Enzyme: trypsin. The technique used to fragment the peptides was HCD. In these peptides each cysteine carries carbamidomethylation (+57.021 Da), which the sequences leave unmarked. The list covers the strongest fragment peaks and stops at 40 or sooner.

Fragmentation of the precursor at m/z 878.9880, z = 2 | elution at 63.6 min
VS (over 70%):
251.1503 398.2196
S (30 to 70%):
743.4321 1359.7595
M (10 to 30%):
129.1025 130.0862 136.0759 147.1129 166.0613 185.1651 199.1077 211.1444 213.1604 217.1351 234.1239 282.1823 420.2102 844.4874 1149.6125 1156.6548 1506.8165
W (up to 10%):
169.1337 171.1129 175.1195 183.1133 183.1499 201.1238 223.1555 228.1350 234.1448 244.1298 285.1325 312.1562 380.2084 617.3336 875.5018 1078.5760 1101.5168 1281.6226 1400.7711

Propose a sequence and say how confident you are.
  IHFPLAAYTPLISADK, 0.99

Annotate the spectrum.
129.1025 (y1-H2O), 130.0862 (y1-NH3), 136.0759 (Y immonium), 147.1129 (y1), 171.1129 (int. TP-CO), 183.1133 (int. IS-H2O), 183.1499 (int. PL-CO), 199.1077 (int. TP), 201.1238 (int. IS), 211.1444 (int. PL), 223.1555 (a2), 244.1298 (y2-H2O), 251.1503 (b2), 282.1823 (int. PLA), 285.1325 (int. HF), 380.2084 (b3-H2O), 398.2196 (b3), 420.2102 (y4), 617.3336 (int. PLAAYT), 743.4321 (y7), 844.4874 (y8), 1078.5760 (y10), 1149.6125 (y11), 1359.7595 (y13), 1506.8165 (y14)

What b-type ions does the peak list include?
b2 and b3.